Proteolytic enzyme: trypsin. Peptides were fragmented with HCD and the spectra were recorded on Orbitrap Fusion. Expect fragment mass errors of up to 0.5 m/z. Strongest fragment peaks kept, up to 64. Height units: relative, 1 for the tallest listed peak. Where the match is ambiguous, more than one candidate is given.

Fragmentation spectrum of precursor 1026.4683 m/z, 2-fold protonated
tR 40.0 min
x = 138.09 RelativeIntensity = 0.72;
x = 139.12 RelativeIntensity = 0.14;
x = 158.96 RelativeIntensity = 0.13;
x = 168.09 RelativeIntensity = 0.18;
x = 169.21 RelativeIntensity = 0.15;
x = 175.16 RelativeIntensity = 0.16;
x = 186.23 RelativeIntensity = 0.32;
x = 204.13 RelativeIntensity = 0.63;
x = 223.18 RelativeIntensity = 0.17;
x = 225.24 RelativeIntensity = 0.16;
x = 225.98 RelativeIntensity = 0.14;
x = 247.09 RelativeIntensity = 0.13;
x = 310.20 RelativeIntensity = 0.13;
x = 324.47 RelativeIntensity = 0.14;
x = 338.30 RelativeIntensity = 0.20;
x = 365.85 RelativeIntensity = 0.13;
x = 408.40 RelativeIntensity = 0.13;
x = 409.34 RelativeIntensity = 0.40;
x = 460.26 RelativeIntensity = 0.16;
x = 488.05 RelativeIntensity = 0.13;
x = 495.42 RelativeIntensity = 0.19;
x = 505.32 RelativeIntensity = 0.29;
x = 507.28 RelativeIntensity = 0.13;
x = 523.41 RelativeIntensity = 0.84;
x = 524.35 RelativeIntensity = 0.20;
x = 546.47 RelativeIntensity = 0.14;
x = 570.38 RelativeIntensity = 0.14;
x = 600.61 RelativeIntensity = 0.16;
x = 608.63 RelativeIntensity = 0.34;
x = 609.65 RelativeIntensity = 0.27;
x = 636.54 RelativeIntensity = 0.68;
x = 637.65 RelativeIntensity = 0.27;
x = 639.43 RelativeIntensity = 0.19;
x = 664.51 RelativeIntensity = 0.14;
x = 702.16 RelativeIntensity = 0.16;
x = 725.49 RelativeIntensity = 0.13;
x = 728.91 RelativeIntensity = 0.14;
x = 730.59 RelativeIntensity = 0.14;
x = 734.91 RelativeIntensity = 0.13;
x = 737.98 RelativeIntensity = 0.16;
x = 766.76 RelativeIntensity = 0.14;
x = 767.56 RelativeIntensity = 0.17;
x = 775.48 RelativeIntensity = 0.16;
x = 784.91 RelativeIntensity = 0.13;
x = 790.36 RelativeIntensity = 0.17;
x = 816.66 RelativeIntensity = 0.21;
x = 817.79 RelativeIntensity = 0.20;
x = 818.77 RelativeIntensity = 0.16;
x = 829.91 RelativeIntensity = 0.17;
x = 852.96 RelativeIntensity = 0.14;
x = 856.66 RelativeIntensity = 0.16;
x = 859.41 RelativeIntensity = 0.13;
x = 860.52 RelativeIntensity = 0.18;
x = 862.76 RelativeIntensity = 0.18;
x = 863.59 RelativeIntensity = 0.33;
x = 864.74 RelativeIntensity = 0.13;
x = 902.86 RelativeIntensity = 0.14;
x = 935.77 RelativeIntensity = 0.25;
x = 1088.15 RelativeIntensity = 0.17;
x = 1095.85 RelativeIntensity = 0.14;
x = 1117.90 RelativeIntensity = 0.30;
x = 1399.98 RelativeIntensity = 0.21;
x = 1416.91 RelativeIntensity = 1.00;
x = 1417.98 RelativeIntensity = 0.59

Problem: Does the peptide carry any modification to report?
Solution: Yes, modified as follows: carbamidomethylation on C10.

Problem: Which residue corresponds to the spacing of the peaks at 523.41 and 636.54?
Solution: A residue mass of 113.08, that of leucine or isoleucine (L/I), matches the observed gap of 113.13.

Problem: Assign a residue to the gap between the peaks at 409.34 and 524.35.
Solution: The spacing comes out at 115.01. That corresponds to aspartate (D), residue mass 115.03.

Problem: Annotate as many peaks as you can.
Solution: 175.16: y1, 409.34: y3, 524.35: y4, 856.66: y7, 1416.91: y12, 186.23: b2, 523.41: b5, 636.54: b6, 767.56: y6-H2O, 505.32: b5-H2O, 495.42: a5, 637.65: b6 iso1, 1417.98: y12 iso1

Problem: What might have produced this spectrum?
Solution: GQLSHIPSDC[Carbamidomethyl]TANFDFSR
Posterior probability: 0.99
Next best: none found

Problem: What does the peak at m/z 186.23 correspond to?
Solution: The m/z 186.23 peak is b2, meaning the first 2 residues (GQ), charge 1+.

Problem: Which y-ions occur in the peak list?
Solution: y1, y3, y4, y7 and y12.

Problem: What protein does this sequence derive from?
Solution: InaD-like protein (PATJ, A0A8D1B223), residues 62 to 79 (not unique: other genes encoding it, 15).